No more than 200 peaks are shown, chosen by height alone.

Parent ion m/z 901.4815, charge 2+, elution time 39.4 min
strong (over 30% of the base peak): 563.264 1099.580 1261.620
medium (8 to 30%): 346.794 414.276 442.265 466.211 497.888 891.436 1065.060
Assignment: LVSAAVEQLNTLPFYH
Certainty: fairly confident
Formula: C84H128N20O24
Mass error: +4.1 ppm
Explained intensity: 72%
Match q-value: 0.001
Observed mass: 1800.948 Da
Peak labels: 563.264: y4; 1261.620: y10; 442.265: b5; 891.436: y7; 466.211: y3

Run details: The sample was obtained from Arabidopsis thaliana. Experimental condition: strain: Col-0; time: 2.5 weeks growth; medium: soil, 16 hour photoperiod. The digesting enzyme was trypsin. The peptides were measured on Q Exactive.